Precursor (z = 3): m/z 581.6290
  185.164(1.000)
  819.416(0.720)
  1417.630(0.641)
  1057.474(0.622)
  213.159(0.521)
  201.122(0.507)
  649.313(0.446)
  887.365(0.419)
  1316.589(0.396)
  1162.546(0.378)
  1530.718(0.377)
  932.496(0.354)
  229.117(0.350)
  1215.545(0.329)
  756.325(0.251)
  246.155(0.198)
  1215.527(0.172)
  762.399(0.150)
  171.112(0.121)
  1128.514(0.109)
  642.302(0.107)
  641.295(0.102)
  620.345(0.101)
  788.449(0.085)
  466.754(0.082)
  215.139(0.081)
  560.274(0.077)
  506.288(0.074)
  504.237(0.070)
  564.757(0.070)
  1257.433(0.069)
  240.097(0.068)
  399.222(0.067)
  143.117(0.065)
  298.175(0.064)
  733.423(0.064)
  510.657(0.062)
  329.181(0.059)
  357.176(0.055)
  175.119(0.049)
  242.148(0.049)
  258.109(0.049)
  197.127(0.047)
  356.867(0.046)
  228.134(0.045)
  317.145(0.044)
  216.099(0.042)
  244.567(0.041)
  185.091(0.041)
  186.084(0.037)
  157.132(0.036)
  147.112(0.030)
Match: IVLTTSAGIMDHEEAR - 0.99
Modifications: none | Chemical formula: C73H123N21O26S | Monoisotopic mass: 1741.8669 Da | Error: -1.0 ppm | Explained intensity: 56% | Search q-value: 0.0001 | From protein: Small ribosomal subunit protein uS8 (RPS15A, P62244) | Residues: 102-117 | Termini: one end was not made by the enzyme
Marked peaks: 143.117 int(GI-CO); 171.112 int(GI); 175.119 y1; 185.164 a2; 197.127 int(LT-H2O); 213.159 b2; 215.139 int(LT); 216.099 int(SAG); 242.148 int(AGI); 246.155 y2; 317.145 int(TSAG); 329.181 int(SAGI); 504.237 y4; 564.757 y10(2+); 641.295 y5; 756.325 y6; 887.365 y7; 1057.474 y9; 1128.514 y10; 1215.545 y11; 1316.589 y12; 1417.630 y13; 1530.718 y14

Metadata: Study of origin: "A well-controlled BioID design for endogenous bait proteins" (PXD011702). The specimen is from Homo sapiens. The study develops a BioID proximity-labelling design for endogenous p53 in which a T2A-BirA* module is knocked into the TP53 locus and a base editor converts T2A cleavage into a p53-BirA* fusion, giving isogenic control and bait populations. Endogenous-design samples are compared with forced overexpression of p53-BirA* and parental controls by label-free quantification after doxorubicin treatment, in biological triplicate. The protein sample was treated with trypsin for digestion. The peptides were measured on Q Exactive. Peaks come from MaxQuant's processed lists, in which most multiply charged fragments are given as 1+.